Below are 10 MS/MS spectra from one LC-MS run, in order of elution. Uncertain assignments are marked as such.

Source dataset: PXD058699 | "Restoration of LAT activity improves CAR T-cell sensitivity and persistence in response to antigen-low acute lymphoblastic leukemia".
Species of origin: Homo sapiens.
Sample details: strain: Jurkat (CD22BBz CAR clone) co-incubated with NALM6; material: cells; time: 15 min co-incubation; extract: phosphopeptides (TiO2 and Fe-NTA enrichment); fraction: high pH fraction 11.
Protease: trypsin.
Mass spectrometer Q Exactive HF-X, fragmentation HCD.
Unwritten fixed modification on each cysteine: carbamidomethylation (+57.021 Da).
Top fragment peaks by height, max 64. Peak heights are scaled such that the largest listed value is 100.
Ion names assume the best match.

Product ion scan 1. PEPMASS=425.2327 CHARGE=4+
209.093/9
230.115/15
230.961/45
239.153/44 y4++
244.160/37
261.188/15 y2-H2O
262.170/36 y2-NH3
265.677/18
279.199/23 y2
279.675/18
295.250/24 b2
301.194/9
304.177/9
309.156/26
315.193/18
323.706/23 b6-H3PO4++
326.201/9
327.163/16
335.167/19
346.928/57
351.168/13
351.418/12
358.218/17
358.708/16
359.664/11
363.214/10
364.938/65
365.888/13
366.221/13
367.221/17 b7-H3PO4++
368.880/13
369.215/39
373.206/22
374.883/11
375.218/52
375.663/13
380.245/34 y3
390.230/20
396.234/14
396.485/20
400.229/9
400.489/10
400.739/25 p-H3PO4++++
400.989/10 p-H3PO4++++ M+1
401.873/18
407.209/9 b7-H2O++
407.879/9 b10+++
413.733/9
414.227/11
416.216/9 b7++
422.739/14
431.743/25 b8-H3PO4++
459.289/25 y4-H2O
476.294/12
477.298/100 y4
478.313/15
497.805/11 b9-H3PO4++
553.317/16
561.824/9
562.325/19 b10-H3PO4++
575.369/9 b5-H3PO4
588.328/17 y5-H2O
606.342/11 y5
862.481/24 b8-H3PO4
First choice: R[+6.0201]K[+4.0251]PS[+79.9663]NASEK[+4.0251]EPTQK[+4.0251] (moderate, 80%); alternatively R[+6.0201]K[+4.0251]PSNAS[+79.9663]EK[+4.0251]EPTQK[+4.0251] (very weak, 20%)

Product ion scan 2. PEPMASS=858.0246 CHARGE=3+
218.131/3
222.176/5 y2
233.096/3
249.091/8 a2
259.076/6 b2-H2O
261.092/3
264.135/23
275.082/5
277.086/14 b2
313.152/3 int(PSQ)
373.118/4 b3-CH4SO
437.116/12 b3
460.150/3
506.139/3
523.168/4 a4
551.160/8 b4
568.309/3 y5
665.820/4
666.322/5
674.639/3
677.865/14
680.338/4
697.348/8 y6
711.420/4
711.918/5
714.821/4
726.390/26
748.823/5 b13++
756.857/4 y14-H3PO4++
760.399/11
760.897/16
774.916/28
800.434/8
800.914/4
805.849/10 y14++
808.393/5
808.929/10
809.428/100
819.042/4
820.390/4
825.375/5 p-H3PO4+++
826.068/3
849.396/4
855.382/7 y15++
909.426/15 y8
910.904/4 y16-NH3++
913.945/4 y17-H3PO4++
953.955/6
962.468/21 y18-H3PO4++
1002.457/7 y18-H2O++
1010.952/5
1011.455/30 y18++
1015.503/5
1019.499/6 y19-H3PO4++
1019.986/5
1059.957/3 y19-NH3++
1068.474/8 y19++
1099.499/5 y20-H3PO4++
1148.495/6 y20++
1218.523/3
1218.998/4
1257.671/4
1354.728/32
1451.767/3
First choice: M[+15.9949]ECNPSQVNGSR[+6.0201]NS[+79.9663]PDECSVAK[+4.0251] (moderate, 80%); alternatively M[+15.9949]ECNPSQVNGS[+79.9663]R[+6.0201]NSPDECSVAK[+4.0251] (very weak, 20%)

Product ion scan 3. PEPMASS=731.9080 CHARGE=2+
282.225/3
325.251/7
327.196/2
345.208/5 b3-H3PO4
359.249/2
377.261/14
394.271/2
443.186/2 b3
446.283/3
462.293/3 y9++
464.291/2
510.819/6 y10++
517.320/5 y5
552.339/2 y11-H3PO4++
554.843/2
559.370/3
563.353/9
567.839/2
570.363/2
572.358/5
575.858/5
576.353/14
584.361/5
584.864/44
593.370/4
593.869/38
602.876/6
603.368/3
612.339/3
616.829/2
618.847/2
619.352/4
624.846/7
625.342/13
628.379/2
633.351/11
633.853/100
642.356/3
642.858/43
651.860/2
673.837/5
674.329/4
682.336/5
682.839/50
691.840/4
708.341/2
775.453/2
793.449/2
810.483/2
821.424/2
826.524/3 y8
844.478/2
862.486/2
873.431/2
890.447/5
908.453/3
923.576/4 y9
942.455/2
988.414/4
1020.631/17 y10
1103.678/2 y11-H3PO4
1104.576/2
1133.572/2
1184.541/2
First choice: K[+4.0251]ET[+79.9663]PPPLVPPAAR[+6.0201] (weak, 55%)

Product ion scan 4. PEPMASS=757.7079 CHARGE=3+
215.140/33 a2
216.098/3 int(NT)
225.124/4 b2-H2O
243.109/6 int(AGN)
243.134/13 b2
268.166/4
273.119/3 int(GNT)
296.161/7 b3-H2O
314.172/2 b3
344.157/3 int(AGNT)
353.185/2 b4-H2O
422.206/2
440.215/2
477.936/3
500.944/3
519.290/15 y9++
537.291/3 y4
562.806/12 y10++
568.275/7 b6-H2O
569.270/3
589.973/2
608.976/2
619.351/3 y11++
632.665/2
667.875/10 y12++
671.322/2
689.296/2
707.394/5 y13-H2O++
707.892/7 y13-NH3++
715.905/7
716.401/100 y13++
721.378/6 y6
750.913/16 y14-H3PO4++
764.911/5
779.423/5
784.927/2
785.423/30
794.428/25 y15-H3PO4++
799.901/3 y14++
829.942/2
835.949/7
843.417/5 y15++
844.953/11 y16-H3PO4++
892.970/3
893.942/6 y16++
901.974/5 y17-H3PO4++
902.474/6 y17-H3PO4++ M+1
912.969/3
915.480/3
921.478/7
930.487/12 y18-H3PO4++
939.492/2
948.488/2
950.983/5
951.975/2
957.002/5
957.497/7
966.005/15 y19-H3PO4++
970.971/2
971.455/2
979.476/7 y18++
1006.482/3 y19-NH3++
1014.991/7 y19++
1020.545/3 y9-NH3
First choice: ELAGNTSS[+79.9663]PPLSPGR[+6.0201]PSPMQR[+6.0201] (very strong, 99%)

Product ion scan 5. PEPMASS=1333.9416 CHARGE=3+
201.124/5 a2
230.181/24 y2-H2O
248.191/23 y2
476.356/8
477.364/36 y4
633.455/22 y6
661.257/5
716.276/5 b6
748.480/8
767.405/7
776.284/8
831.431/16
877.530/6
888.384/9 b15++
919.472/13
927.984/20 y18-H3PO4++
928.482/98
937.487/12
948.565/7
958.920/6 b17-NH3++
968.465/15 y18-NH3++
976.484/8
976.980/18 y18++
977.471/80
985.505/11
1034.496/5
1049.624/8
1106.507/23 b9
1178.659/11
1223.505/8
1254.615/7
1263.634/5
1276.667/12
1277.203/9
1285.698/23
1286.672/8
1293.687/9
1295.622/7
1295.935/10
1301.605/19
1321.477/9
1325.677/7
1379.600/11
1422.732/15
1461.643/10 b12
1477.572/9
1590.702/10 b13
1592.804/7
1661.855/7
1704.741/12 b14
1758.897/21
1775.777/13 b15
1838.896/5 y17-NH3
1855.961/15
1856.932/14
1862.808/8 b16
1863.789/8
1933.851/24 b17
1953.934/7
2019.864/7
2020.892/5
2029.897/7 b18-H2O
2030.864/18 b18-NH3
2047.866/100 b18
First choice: DLDENEVER[+6.0201]PEEENASANPPSGIEDET[+79.9663]AENGVPK[+4.0251]PK[+4.0251] (weak, 50%); alternatively DLDENEVER[+6.0201]PEEENASANPPS[+79.9663]GIEDETAENGVPK[+4.0251]PK[+4.0251] (weak, 40%)

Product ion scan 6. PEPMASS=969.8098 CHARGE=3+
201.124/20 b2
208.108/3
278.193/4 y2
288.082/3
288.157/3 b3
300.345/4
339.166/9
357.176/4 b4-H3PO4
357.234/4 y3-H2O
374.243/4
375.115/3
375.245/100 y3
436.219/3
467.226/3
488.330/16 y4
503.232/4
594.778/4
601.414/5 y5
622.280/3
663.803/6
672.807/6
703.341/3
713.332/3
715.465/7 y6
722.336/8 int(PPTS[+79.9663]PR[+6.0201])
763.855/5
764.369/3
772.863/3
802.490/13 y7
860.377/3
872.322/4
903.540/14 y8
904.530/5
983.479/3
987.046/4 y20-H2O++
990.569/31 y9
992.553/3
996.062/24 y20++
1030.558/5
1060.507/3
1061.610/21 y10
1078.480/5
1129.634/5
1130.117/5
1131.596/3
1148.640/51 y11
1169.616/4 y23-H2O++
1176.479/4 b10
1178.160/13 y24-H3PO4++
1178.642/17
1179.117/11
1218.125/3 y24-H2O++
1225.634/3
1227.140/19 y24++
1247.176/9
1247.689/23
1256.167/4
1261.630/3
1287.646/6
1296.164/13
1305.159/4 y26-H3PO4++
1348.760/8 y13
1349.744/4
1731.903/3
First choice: TVSS[+79.9663]PPTS[+79.9663]PR[+6.0201]PGSAATVSASTSNIIPPR[+6.0201] (strong, 95%)

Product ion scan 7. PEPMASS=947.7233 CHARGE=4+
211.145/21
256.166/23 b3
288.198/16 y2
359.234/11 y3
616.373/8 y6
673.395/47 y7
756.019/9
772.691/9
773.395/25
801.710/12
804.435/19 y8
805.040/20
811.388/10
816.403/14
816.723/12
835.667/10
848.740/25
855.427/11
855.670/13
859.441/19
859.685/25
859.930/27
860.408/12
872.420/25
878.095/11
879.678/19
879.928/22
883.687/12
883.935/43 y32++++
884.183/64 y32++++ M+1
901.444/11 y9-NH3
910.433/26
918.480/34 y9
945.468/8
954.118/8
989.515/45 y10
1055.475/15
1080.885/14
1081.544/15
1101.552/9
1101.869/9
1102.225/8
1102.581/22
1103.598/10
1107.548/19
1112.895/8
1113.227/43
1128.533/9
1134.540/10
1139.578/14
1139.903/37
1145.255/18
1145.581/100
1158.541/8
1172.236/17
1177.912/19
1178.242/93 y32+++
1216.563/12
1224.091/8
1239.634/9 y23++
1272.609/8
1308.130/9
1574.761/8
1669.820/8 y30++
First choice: AAIPPPVYEEQDR[+6.0201]PR[+6.0201]S[+79.9663]PTGPSNSFLANMGGTVAHK[+4.0251] (moderate, 70%); alternatively AAIPPPVYEEQDR[+6.0201]PR[+6.0201]SPTGPS[+79.9663]NSFLANMGGTVAHK[+4.0251] (very weak, 5%); alternatively AAIPPPVYEEQDR[+6.0201]PR[+6.0201]SPTGPSNS[+79.9663]FLANMGGTVAHK[+4.0251] (very weak, 5%)

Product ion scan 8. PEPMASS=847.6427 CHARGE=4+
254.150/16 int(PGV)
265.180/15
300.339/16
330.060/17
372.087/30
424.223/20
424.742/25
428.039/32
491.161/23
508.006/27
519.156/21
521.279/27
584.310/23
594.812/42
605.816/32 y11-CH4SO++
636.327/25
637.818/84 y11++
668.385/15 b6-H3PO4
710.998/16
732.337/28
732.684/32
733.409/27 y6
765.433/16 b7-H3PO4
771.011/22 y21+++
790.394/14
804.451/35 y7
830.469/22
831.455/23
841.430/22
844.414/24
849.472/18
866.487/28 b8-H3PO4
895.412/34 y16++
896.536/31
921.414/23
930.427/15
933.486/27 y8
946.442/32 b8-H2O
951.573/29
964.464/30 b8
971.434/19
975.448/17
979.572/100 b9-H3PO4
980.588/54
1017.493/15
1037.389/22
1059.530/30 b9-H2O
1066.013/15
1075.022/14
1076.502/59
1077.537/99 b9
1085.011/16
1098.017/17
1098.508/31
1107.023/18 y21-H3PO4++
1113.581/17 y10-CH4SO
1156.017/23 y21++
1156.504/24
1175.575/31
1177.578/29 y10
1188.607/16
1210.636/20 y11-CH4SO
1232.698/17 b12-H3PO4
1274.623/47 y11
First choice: T[+79.9663]PPR[+6.0201]DLPTIPGVTS[+79.9663]PSSDEPPM[+15.9949]EASQSHLR[+6.0201] (moderate, 75%); alternatively T[+79.9663]PPR[+6.0201]DLPTIPGVT[+79.9663]SPSSDEPPM[+15.9949]EASQSHLR[+6.0201] (very weak, 5%)

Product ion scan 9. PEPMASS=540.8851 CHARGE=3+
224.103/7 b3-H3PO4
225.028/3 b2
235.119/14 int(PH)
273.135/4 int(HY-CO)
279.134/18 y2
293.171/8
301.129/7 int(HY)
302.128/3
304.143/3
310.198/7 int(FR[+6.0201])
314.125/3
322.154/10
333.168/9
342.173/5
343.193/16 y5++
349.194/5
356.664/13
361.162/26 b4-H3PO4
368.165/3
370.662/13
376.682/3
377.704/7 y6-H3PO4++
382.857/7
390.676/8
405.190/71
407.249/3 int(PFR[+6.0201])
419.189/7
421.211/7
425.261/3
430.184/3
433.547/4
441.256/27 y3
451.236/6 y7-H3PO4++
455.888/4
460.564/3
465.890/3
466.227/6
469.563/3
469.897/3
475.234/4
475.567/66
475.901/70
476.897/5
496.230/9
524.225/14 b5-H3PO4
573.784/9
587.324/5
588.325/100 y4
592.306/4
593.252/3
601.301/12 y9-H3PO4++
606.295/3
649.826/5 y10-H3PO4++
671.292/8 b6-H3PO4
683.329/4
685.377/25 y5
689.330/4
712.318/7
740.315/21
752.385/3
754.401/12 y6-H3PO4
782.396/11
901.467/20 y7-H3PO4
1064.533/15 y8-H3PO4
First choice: GS[+79.9663]PHYFS[+79.9663]PFR[+6.0201]PY (very strong, 99%)

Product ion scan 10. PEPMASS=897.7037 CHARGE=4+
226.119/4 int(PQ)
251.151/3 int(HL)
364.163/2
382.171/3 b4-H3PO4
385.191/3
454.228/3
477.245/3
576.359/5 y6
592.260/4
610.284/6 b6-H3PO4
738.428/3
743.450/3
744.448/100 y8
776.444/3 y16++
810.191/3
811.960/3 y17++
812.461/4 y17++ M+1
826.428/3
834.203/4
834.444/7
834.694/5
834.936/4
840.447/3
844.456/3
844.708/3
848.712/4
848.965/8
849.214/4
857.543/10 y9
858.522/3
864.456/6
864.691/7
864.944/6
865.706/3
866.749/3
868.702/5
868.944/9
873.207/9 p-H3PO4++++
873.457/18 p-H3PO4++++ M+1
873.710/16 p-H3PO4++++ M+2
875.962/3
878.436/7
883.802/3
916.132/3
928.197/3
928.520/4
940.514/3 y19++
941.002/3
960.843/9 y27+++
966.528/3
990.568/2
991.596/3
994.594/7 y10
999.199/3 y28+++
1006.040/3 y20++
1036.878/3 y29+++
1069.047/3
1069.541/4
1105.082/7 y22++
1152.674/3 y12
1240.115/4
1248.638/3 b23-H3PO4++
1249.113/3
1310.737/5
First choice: SS[+79.9663]PQLDPLR[+6.0201]K[+4.0251]S[+79.9663]PTMEQAVQTASAHLPAPAAVGR[+6.0201] (weak, 45%); alternatively S[+79.9663]SPQLDPLR[+6.0201]K[+4.0251]S[+79.9663]PTMEQAVQTASAHLPAPAAVGR[+6.0201] (weak, 40%)